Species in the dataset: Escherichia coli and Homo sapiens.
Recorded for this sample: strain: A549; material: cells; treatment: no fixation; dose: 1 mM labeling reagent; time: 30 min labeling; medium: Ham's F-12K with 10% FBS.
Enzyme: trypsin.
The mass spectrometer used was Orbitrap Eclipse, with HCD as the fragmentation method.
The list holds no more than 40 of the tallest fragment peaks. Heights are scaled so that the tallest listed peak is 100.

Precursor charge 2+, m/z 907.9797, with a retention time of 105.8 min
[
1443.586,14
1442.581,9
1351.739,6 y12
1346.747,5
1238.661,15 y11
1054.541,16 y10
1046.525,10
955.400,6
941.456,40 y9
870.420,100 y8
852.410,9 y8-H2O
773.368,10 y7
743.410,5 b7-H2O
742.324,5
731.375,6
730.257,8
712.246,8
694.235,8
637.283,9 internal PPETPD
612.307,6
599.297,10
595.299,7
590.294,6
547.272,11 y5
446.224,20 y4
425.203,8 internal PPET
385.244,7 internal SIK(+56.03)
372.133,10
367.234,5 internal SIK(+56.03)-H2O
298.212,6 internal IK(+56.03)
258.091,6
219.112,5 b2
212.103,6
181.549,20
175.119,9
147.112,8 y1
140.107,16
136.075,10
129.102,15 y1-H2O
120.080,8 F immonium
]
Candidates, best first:
  FASASIK(+56.03)IAPPETPDSK | probable
Modifications: propionylation on K7 | Theoretical neutral mass: 1813.9462 Da | Share of listed intensity explained: 62% | Bond coverage: 10 of 16 | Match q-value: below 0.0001 | From protein: Insulin-like growth factor 2 mRNA-binding protein 1 (IGF2BP1, Q9NZI8) | Protein positions: 434-450 | Protein's organism: Homo sapiens | Measured neutral mass: 1813.945 Da | Order taken from the database: F1-A2, S3-S5, P11-E12, P14-S16